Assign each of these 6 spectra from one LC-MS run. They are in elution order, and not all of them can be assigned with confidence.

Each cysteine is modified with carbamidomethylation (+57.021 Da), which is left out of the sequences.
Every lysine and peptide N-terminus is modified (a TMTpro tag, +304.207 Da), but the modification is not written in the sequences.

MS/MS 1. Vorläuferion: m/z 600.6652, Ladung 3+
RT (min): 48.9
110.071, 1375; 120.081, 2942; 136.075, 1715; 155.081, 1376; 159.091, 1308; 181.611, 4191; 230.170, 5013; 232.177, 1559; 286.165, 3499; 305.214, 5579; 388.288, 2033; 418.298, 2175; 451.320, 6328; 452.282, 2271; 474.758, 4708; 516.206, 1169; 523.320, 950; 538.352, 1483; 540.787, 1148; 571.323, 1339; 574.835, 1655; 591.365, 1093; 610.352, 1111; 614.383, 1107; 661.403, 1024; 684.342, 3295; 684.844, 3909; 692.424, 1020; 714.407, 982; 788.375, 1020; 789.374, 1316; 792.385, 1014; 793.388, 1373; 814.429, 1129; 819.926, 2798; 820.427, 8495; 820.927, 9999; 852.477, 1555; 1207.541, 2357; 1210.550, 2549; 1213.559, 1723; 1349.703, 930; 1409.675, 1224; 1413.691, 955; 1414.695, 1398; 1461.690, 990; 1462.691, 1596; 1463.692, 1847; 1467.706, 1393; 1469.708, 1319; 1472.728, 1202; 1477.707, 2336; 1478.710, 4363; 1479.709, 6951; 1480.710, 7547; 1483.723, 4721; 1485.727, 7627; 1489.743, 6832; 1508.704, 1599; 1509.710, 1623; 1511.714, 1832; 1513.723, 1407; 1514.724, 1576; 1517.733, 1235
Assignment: not identified
Observed mass: 1798.974 Da

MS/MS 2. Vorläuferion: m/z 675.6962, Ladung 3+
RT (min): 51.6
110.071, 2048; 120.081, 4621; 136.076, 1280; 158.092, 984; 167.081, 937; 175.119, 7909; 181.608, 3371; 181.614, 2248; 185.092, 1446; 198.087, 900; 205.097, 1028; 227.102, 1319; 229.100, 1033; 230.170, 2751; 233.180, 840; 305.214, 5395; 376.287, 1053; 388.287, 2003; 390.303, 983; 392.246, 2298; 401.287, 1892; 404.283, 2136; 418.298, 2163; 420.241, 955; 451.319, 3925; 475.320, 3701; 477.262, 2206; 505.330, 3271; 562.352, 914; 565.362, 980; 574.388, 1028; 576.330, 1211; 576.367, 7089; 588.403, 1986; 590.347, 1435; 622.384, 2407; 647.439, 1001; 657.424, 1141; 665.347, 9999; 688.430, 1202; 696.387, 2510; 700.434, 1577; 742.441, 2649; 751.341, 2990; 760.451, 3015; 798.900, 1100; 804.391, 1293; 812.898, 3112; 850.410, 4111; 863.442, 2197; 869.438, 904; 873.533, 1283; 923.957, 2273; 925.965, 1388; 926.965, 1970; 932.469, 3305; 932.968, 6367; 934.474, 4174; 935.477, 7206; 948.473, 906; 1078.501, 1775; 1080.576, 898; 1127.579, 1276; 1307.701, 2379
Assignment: LYDLNHNEIGELIR, carrying a sodium ion in place of a proton (+21.982 Da) at an undetermined site
Match confidence: 0.90
Not ruled out: n/a
Species: Homo sapiens
Observed mass: 2024.067 Da
Fragment annotation:
110.071, 2048 [immonium H]; 120.081, 4621 [n/a]; 136.076, 1280 [immonium Y]; 158.092, 984 [y1-NH3]; 167.081, 937 [n/a]; 175.119, 7909 [y1]; 181.608, 3371 [n/a]; 181.614, 2248 [n/a]; 185.092, 1446 [n/a]; 198.087, 900 [n/a]; 205.097, 1028 [n/a]; 227.102, 1319 [n/a]; 229.100, 1033 [n/a]; 230.170, 2751 [n/a]; 233.180, 840 [n/a]; 305.214, 5395 [cleaved tag]; 376.287, 1053 [n/a]; 388.287, 2003 [n/a]; 390.303, 983 [a1]; 392.246, 2298 [n/a]; 401.287, 1892 [y3]; 404.283, 2136 [n/a]; 418.298, 2163 [b1]; 420.241, 955 [n/a]; 451.319, 3925 [n/a]; 475.320, 3701 [n/a]; 477.262, 2206 [n/a]; 505.330, 3271 [n/a]; 562.352, 914 [n/a]; 565.362, 980 [n/a]; 574.388, 1028 [n/a]; 576.330, 1211 [n/a]; 576.367, 7089 [n/a]; 588.403, 1986 [n/a]; 590.347, 1435 [n/a]; 622.384, 2407 [n/a]; 647.439, 1001 [n/a]; 657.424, 1141 [n/a]; 665.347, 9999 [n/a]; 688.430, 1202 [n/a]; 696.387, 2510 [n/a]; 700.434, 1577 [y6]; 742.441, 2649 [n/a]; 751.341, 2990 [n/a]; 760.451, 3015 [n/a]; 798.900, 1100 [n/a]; 804.391, 1293 [y13++]; 812.898, 3112 [b11++]; 850.410, 4111 [n/a]; 863.442, 2197 [n/a]; 869.438, 904 [b12++]; 873.533, 1283 [n/a]; 923.957, 2273 [n/a]; 925.965, 1388 [n/a]; 926.965, 1970 [n/a]; 932.469, 3305 [n/a]; 932.968, 6367 [n/a]; 934.474, 4174 [n/a]; 935.477, 7206 [n/a]; 948.473, 906 [n/a]; 1078.501, 1775 [n/a]; 1080.576, 898 [y9]; 1127.579, 1276 [n/a]; 1307.701, 2379 [y11]

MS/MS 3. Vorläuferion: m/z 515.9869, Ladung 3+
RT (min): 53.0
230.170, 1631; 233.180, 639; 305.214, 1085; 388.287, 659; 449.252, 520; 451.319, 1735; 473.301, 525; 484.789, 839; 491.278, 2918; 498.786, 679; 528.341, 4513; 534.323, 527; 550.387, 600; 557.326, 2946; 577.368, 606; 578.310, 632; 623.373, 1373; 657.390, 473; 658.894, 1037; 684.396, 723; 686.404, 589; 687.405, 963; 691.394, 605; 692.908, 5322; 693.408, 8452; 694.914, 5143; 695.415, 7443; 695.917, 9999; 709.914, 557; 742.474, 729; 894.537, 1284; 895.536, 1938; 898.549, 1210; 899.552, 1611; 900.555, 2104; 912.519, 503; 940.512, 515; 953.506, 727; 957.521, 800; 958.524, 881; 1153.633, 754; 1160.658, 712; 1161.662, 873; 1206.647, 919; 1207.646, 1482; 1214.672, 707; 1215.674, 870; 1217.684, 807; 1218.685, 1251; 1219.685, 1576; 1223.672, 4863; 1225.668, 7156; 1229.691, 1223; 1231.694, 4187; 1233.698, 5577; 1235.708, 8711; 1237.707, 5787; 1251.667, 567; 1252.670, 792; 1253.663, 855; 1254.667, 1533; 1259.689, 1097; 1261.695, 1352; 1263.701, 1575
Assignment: unknown
Observed mass: 1544.939 Da

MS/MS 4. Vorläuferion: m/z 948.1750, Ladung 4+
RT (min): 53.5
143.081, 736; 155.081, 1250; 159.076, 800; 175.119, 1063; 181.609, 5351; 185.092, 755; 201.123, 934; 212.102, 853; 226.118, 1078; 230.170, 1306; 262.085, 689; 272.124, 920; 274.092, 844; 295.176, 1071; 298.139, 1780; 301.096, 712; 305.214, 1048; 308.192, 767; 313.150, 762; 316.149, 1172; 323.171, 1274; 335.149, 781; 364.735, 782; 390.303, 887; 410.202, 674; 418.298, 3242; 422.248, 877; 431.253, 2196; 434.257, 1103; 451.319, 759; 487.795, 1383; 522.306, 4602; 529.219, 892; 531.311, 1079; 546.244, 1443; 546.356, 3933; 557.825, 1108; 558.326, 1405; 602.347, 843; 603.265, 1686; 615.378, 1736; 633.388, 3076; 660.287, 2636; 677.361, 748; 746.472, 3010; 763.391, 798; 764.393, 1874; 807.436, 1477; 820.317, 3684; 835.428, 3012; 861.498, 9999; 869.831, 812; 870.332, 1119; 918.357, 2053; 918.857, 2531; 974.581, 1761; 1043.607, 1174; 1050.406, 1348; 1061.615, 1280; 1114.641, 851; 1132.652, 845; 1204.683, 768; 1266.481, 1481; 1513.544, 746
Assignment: LQSLDLSAAAEMTCGTPPGASCSETECGGPNCR picked at isotope +1
Match confidence: 0.99
Not ruled out: n/a
PTMs: only the fixed ones
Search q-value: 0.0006
Species: Homo sapiens
Observed mass: 3788.671 Da (M+1 peak)
Stretches of unproven order: A9-T16, P18-A20, S21-C22, S23-E24, T25-E26, P30-N31
Fragment annotation:
143.081, 736 [int. AA]; 155.081, 1250 [int. PG]; 159.076, 800 [int. SA]; 175.119, 1063 [y1]; 181.609, 5351 [n/a]; 185.092, 755 [n/a]; 201.123, 934 [int. SL]; 212.102, 853 [int. PN]; 226.118, 1078 [int. PGA]; 230.170, 1306 [n/a]; 262.085, 689 [int. TC]; 272.124, 920 [int. AAE]; 274.092, 844 [n/a]; 295.176, 1071 [n/a]; 298.139, 1780 [int. SLD-H2O]; 301.096, 712 [n/a]; 305.214, 1048 [cleaved tag]; 308.192, 767 [n/a]; 313.150, 762 [int. PGAS]; 316.149, 1172 [int. SLD]; 323.171, 1274 [int. PPGA]; 335.149, 781 [y2]; 364.735, 782 [n/a]; 390.303, 887 [a1]; 410.202, 674 [int. PPGAS]; 418.298, 3242 [b1]; 422.248, 877 [n/a]; 431.253, 2196 [n/a]; 434.257, 1103 [n/a]; 451.319, 759 [n/a]; 487.795, 1383 [n/a]; 522.306, 4602 [n/a]; 529.219, 892 [y4-NH3]; 531.311, 1079 [n/a]; 546.244, 1443 [y4]; 546.356, 3933 [b2]; 557.825, 1108 [n/a]; 558.326, 1405 [n/a]; 602.347, 843 [n/a]; 603.265, 1686 [y5]; 615.378, 1736 [b3-H2O]; 633.388, 3076 [b3]; 660.287, 2636 [y6]; 677.361, 748 [n/a]; 746.472, 3010 [b4]; 763.391, 798 [n/a]; 764.393, 1874 [n/a]; 807.436, 1477 [n/a]; 820.317, 3684 [y7]; 835.428, 3012 [n/a]; 861.498, 9999 [b5]; 869.831, 812 [y16++]; 870.332, 1119 [y16++ isotope]; 918.357, 2053 [y17++]; 918.857, 2531 [y17++ isotope]; 974.581, 1761 [b6]; 1043.607, 1174 [b7-H2O]; 1050.406, 1348 [y9]; 1061.615, 1280 [b7]; 1114.641, 851 [b8-H2O]; 1132.652, 845 [b8]; 1204.683, 768 [n/a]; 1266.481, 1481 [y11]; 1513.544, 746 [y13]

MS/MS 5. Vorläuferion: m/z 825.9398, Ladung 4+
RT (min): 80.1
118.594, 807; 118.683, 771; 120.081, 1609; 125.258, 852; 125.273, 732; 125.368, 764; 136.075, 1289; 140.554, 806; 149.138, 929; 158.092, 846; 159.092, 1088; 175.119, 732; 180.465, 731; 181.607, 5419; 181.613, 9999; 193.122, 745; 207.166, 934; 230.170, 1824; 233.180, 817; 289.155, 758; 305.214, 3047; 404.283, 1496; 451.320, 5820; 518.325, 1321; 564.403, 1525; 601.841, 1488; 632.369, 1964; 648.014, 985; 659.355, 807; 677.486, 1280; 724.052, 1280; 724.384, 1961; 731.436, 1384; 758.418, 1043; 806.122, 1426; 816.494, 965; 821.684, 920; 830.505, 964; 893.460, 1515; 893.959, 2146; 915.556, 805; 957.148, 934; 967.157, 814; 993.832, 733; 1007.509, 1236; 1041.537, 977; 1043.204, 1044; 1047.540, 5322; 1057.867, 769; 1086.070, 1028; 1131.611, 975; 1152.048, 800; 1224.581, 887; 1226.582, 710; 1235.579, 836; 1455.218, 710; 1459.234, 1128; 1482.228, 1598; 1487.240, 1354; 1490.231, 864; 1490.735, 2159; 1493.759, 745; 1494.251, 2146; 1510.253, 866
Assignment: VNNVVWDLDRPLEEDCTLELLK and a sodium ion in place of a proton (+21.982 Da), position not fixed by the fragments
Match confidence: 0.90
Not ruled out: n/a
Species: Homo sapiens
Observed mass: 3299.730 Da
Fragment annotation:
118.594, 807 [n/a]; 118.683, 771 [n/a]; 120.081, 1609 [n/a]; 125.258, 852 [n/a]; 125.273, 732 [n/a]; 125.368, 764 [n/a]; 136.075, 1289 [n/a]; 140.554, 806 [n/a]; 149.138, 929 [n/a]; 158.092, 846 [n/a]; 159.092, 1088 [immonium W]; 175.119, 732 [n/a]; 180.465, 731 [n/a]; 181.607, 5419 [n/a]; 181.613, 9999 [n/a]; 193.122, 745 [n/a]; 207.166, 934 [n/a]; 230.170, 1824 [n/a]; 233.180, 817 [n/a]; 289.155, 758 [n/a]; 305.214, 3047 [cleaved tag]; 404.283, 1496 [b1]; 451.320, 5820 [y1]; 518.325, 1321 [b2]; 564.403, 1525 [y2]; 601.841, 1488 [y7++]; 632.369, 1964 [b3]; 648.014, 985 [y13+++]; 659.355, 807 [y8++]; 677.486, 1280 [y3]; 724.052, 1280 [y15+++]; 724.384, 1961 [y15+++ isotope]; 731.436, 1384 [b4]; 758.418, 1043 [b10++]; 806.122, 1426 [n/a]; 816.494, 965 [n/a]; 821.684, 920 [precursor-NH3++++]; 830.505, 964 [b5]; 893.460, 1515 [y12++]; 893.959, 2146 [y12++ isotope]; 915.556, 805 [n/a]; 957.148, 934 [n/a]; 967.157, 814 [n/a]; 993.832, 733 [n/a]; 1007.509, 1236 [n/a]; 1041.537, 977 [b15-NH3++]; 1043.204, 1044 [n/a]; 1047.540, 5322 [n/a]; 1057.867, 769 [n/a]; 1086.070, 1028 [n/a]; 1131.611, 975 [b7]; 1152.048, 800 [n/a]; 1224.581, 887 [n/a]; 1226.582, 710 [n/a]; 1235.579, 836 [n/a]; 1455.218, 710 [n/a]; 1459.234, 1128 [n/a]; 1482.228, 1598 [n/a]; 1487.240, 1354 [n/a]; 1490.231, 864 [n/a]; 1490.735, 2159 [n/a]; 1493.759, 745 [n/a]; 1494.251, 2146 [n/a]; 1510.253, 866 [n/a]

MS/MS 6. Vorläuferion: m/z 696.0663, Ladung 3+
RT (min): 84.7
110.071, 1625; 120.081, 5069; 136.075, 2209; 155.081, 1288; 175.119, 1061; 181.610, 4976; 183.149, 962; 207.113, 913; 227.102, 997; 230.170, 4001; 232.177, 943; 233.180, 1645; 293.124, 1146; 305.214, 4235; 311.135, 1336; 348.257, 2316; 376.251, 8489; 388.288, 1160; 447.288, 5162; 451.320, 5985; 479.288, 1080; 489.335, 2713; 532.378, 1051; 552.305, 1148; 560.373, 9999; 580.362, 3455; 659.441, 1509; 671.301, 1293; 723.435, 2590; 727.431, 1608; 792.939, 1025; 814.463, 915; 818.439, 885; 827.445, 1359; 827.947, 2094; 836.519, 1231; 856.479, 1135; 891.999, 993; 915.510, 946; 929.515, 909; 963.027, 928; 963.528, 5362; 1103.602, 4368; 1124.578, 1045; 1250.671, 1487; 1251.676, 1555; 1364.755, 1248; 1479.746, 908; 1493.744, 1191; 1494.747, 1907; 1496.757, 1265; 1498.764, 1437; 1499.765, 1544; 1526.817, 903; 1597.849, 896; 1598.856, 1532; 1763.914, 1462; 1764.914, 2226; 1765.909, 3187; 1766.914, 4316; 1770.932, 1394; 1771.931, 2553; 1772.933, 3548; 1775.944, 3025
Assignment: none found
Observed mass: 2085.177 Da

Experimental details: The sample was prepared from Homo sapiens. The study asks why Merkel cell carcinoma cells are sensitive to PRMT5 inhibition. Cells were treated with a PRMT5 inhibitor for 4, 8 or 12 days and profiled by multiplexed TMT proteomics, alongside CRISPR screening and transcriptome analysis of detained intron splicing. The sample: material: Merkel cell carcinoma cells. Protease: trypsin. Instrument: Orbitrap Eclipse, HCD.